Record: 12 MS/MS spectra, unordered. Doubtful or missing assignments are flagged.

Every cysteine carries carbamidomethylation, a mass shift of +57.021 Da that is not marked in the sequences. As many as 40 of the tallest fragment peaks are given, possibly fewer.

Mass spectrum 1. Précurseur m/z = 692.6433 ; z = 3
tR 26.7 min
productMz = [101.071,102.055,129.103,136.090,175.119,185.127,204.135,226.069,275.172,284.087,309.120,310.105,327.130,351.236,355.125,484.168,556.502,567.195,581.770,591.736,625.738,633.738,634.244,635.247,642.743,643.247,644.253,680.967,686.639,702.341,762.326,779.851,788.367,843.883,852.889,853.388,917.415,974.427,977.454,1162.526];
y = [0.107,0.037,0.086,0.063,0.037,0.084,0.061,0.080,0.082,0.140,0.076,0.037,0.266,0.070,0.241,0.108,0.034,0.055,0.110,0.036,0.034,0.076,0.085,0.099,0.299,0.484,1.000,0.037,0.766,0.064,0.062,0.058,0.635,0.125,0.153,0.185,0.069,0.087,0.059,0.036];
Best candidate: QN[Deamidated]GAEGDQINASKNEEDAGK
How sure: 90%
Modified residues: deamidation on N2
Taxon: Homo sapiens
Peaks accounted for: {"204.135": "y2", "275.172": "y3", "762.326": "y7", "977.454": "y9", "1162.526": "y11", "581.770": "y11++", "702.341": "y13++", "788.367": "y15++", "852.889": "y16++", "974.427": "y19++", "129.103": "y1-H2O", "779.851": "y15-NH3++", "843.883": "y16-H2O++", "284.087": "b3-NH3", "355.125": "b4-NH3", "484.168": "b5-NH3", "101.071": "a1", "686.639": "parent-H2O+++", "102.055": "imm. E", "853.388": "y16++ iso1"}

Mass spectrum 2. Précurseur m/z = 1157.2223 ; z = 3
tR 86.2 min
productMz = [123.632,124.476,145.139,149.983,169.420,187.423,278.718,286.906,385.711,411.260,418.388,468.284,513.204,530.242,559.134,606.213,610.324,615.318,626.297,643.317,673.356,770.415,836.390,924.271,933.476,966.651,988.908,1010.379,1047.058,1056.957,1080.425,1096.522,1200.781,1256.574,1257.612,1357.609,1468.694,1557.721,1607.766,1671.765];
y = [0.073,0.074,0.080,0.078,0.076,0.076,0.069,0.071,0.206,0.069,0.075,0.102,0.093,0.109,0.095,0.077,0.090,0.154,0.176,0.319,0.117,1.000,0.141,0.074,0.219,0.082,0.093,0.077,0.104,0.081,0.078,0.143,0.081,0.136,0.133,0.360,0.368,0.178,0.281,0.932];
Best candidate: [Acetyl]-KSPIFGPEEVNSVEGNSVSITCYYPPTSVNR
How sure: 90%
Modified residues: acetylation on the N-terminus
Taxon: Homo sapiens
Peaks accounted for: {"673.356": "y6", "770.415": "y7", "385.711": "y7++", "933.476": "y8", "1096.522": "y9", "1256.574": "y10", "1357.609": "y11", "1557.721": "y13", "468.284": "b4"}

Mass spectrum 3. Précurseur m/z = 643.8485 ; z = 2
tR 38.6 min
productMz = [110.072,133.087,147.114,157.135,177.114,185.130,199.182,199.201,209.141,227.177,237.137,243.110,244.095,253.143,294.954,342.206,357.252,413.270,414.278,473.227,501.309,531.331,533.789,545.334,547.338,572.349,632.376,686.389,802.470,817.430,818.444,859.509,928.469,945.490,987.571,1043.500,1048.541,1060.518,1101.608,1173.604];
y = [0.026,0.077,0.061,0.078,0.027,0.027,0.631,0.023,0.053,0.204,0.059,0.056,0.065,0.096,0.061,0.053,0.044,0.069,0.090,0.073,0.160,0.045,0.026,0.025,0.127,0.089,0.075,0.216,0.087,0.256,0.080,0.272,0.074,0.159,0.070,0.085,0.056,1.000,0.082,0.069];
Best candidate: LIDQMNASGPIK
How sure: 99%
Modified residues: none
Taxon: Homo sapiens
Peaks accounted for: {"147.114": "y1", "357.252": "y3", "414.278": "y4", "501.309": "y5", "572.349": "y6", "686.389": "y7", "817.430": "y8", "945.490": "y9", "1060.518": "y10", "1173.604": "y11", "227.177": "b2", "342.206": "b3", "928.469": "y9-NH3", "1043.500": "y10-NH3", "199.182": "a2", "244.095": "int. DQ"}

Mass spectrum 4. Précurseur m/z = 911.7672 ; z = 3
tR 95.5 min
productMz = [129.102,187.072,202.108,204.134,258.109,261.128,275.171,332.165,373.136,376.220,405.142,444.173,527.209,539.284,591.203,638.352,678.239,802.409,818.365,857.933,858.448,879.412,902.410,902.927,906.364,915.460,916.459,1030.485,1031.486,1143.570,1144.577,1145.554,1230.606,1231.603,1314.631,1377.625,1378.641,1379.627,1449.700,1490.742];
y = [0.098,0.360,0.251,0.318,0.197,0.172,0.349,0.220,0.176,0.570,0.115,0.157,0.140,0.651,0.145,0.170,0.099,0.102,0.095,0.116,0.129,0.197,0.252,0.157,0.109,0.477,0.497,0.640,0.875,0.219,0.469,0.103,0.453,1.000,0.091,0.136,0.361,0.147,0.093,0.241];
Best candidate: DCIALVLKGEADAM[Oxidation]SLDGGYVYTAGK
How sure: 90%
Modified residues: oxidation on M14
Taxon: Homo sapiens
Peaks accounted for: {"204.134": "y2", "275.171": "y3", "376.220": "y4", "539.284": "y5", "638.352": "y6", "915.460": "y9", "1030.485": "y10", "1143.570": "y11", "1230.606": "y12", "1377.625": "y13", "1031.486": "y20++", "129.102": "y1-H2O", "187.072": "int. GE", "258.109": "int. GEA", "373.136": "int. GEAD", "405.142": "int. ADAM[Oxidation]", "916.459": "y9 iso1"}

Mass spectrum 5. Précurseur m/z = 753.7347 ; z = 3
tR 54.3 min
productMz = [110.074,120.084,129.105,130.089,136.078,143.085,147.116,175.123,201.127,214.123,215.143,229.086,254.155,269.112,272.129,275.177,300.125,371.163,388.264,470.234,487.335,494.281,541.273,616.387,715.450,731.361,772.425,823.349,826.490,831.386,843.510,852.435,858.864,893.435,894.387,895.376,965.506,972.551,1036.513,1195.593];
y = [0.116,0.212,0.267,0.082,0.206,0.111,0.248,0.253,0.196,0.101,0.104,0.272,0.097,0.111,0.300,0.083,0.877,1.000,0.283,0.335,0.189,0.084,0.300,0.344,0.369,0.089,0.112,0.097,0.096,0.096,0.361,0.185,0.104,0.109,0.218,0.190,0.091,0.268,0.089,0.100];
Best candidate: [Gln->pyro-Glu]-QTSTAEEKTKISEQVEVLQK
How sure: 45%
Other candidates: AAQVAQDEEIARLLM[Oxidation]AEEKK (confidence 15%); other (confidence 40%)
Peaks accounted for (best match): {"275.177": "y2", "843.510": "y7", "972.551": "y8", "272.129": "a3"}

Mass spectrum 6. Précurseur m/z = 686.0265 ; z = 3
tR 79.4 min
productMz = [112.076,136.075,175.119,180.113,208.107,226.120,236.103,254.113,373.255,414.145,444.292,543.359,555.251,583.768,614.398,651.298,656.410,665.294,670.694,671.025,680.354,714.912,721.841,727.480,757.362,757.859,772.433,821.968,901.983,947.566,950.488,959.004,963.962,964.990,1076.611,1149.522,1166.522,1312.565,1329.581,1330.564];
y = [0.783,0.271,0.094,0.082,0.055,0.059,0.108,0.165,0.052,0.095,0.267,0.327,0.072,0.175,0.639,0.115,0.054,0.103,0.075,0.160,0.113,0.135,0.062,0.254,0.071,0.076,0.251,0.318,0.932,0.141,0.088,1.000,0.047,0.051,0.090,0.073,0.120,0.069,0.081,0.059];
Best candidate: [Acetyl]-PNCVDRPVEGYLAVAVVR
How sure: 99%
Modified residues: acetylation on the N-terminus
Taxon: Homo sapiens
Peaks accounted for: {"175.119": "y1", "373.255": "y3", "444.292": "y4", "543.359": "y5", "614.398": "y6", "727.480": "y7", "947.566": "y9", "1076.611": "y10", "714.912": "y13++", "772.433": "y14++", "821.968": "y15++", "901.983": "y16++", "959.004": "y17++", "254.113": "b2", "414.145": "b3", "555.251": "b9++", "1166.522": "b10", "583.768": "b10++", "1329.581": "b11", "665.294": "b11++", "721.841": "b12++", "757.362": "b13++", "950.488": "y17-NH3++", "236.103": "b2-H2O", "1312.565": "b11-NH3", "112.076": "a1", "226.120": "a2", "680.354": "parent-NH3+++", "136.075": "imm. Y", "757.859": "b13++ iso1"}

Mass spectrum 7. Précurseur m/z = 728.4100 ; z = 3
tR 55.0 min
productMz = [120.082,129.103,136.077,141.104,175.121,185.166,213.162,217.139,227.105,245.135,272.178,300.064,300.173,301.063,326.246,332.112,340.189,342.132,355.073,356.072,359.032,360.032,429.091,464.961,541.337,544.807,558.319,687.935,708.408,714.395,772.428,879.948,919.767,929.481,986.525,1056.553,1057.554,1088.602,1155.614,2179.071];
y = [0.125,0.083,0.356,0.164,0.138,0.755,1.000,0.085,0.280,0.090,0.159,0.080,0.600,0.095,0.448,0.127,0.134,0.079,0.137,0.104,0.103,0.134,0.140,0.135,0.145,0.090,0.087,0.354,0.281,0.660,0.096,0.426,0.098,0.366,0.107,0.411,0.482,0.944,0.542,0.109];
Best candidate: VLIVSEDPELPYMRPPLSK
How sure: 90%
Modified residues: none
Peaks accounted for: {"541.337": "y5", "1088.602": "y9", "544.807": "y9++", "714.395": "y12++", "879.948": "y15++", "929.481": "y16++", "213.162": "b2", "326.246": "b3", "129.103": "y1-H2O", "185.166": "a2", "227.105": "int. PE", "332.112": "int. SED", "340.189": "int. PEL", "342.132": "int. EDP", "136.077": "imm. Y"}

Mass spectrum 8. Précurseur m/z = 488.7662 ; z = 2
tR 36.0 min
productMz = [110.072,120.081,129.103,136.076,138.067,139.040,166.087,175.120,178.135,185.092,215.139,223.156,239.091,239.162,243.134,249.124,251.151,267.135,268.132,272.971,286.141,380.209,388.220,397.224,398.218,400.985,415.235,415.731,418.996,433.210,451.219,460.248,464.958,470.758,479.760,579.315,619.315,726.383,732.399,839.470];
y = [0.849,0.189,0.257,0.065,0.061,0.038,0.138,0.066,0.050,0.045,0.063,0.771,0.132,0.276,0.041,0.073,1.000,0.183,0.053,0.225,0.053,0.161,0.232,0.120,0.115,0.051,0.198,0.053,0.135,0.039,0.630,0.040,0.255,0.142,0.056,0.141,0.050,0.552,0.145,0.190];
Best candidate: HLFKPSTF
How sure: 99%
Modified residues: none
Taxon: Homo sapiens
Peaks accounted for: {"166.087": "y1", "267.135": "y2", "451.219": "y4", "579.315": "y5", "726.383": "y6", "839.470": "y7", "251.151": "b2", "398.218": "b3", "249.124": "y2-H2O", "433.210": "y4-H2O", "380.209": "b3-H2O", "397.224": "b7-H2O++", "223.156": "a2", "479.760": "parent-H2O++", "185.092": "int. PS", "268.132": "int. PST-H2O", "286.141": "int. PST", "110.072": "imm. H", "120.081": "imm. F"}

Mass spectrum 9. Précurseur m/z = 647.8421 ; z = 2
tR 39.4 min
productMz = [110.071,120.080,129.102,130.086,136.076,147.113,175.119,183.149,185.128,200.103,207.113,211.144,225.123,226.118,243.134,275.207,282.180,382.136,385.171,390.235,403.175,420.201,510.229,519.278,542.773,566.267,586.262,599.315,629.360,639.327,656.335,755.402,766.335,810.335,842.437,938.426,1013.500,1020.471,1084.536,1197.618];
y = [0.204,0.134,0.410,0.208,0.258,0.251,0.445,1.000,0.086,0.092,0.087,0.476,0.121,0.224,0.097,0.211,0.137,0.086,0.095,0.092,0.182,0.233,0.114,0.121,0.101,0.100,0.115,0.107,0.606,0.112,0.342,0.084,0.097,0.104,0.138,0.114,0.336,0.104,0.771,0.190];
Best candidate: PLAGNSVHEDKK
How sure: 99%
Modified residues: none
Taxon: Homo sapiens
Peaks accounted for: {"147.113": "y1", "275.207": "y2", "390.235": "y3", "519.278": "y4", "656.335": "y5", "755.402": "y6", "842.437": "y7", "1013.500": "y9", "1084.536": "y10", "542.773": "y10++", "1197.618": "y11", "599.315": "y11++", "211.144": "b2", "282.180": "b3", "1020.471": "b10", "129.102": "y1-H2O", "130.086": "y1-NH3", "183.149": "a2", "639.327": "parent-NH3++", "185.128": "int. LA", "382.136": "int. HED", "510.229": "int. HEDK", "110.071": "imm. H"}

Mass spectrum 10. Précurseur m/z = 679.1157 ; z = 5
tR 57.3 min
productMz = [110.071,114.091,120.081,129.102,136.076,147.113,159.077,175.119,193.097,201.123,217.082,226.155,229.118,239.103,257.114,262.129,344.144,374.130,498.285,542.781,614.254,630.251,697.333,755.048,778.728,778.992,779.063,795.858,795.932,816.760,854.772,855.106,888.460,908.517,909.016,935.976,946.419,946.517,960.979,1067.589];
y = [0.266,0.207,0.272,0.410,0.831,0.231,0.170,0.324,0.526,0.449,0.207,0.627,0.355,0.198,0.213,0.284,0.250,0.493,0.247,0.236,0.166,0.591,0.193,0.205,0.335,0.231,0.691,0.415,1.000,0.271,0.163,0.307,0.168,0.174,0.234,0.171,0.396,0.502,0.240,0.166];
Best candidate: [Acetyl]-VDSGNDVTDIADDGCPKPPEIAHGYVEHSVR
How sure: 60%
Other candidates: other (confidence 40%)
Peaks accounted for: {"175.119": "y1", "498.285": "y4", "257.114": "b2", "344.144": "b3", "239.103": "b2-H2O", "114.091": "a1", "229.118": "a2", "374.130": "int. DSGN", "110.071": "imm. H", "136.076": "imm. Y"}

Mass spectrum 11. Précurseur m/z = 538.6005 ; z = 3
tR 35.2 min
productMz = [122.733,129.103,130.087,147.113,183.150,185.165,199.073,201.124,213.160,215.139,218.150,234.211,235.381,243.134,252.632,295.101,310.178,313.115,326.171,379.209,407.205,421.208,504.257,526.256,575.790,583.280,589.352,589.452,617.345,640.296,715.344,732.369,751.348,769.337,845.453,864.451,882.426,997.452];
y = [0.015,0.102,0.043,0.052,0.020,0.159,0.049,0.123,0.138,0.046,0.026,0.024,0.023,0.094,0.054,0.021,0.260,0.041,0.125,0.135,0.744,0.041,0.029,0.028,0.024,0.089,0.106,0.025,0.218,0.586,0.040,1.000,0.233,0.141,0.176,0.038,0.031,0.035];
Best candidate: RSYPLDLEGGSEYK
How sure: 99%
Modified residues: none
Taxon: Homo sapiens
Peaks accounted for: {"147.113": "y1", "310.178": "y2", "526.256": "y4", "583.280": "y5", "640.296": "y6", "769.337": "y7", "882.426": "y8", "997.452": "y9", "407.205": "b3", "504.257": "b4", "252.632": "b4++", "617.345": "b5", "732.369": "b6", "845.453": "b7", "129.103": "y1-H2O", "130.087": "y1-NH3", "421.208": "y3-H2O", "715.344": "b6-NH3", "379.209": "a3", "589.352": "a5", "215.139": "int. LE-CO", "243.134": "int. LE", "326.171": "int. PLD"}

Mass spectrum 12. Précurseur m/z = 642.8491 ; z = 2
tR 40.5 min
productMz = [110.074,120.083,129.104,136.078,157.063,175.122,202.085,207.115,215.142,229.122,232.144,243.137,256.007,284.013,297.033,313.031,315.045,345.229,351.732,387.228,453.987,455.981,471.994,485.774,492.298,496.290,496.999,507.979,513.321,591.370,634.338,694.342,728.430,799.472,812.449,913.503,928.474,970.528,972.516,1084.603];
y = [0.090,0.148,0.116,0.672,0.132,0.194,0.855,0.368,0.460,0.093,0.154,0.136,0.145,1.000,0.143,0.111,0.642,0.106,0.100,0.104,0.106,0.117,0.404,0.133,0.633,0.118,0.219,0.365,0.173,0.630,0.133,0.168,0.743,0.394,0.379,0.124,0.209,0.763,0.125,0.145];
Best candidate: SNLGNAHVFLGR
How sure: 99%
Modified residues: none
Taxon: Homo sapiens
Peaks accounted for: {"175.122": "y1", "232.144": "y2", "345.229": "y3", "492.298": "y4", "591.370": "y5", "728.430": "y6", "799.472": "y7", "913.503": "y8", "970.528": "y9", "485.774": "y9++", "202.085": "b2", "694.342": "b7", "634.338": "parent-NH3++", "110.074": "imm. H", "120.083": "imm. F"}

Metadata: Taxon: Homo sapiens. Which fragmentation method? HCD.